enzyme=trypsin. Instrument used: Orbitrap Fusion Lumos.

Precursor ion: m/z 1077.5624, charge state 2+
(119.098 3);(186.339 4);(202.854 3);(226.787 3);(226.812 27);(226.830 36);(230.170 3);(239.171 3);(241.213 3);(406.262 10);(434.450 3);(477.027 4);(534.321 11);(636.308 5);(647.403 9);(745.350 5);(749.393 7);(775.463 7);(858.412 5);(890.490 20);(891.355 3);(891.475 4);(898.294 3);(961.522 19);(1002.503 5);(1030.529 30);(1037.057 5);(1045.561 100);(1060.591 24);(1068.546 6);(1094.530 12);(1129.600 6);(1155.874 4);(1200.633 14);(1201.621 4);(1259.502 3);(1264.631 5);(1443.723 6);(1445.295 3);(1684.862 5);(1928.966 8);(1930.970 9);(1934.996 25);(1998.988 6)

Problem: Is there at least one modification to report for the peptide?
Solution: Modified: yes (a TMTpro tag on the N-terminus and oxidation on M9).

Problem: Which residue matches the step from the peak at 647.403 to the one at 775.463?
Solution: The distance between the peaks is 128.060, which fits the residue mass of glutamine (Q), 128.059.

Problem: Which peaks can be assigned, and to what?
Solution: 636.31 y5, 749.39 y6 +L, 1094.53 y9 +PM(+15.99)T, 1264.63 y11 +AV, 406.26 b1 +(+304.21)-T, 534.32 b2 +Q, 647.40 b3 +L, 775.46 b4 +Q, 890.49 b5 +D, 961.52 b6 +A, 1060.59 b7 +V, 1030.53 y9-CH4SO, 1129.60 y10-CH4SO, 1200.63 y11-CH4SO, 1443.72 y13-CH4SO, 745.35 y13-H2O++, 1684.86 y15-CH4SO, 1045.56 parent-CH4SO++, 1068.55 parent-H2O++

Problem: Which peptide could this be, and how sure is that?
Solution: (+304.21)-TQLQDAVPM(+15.99)TLGQEFR (0.99)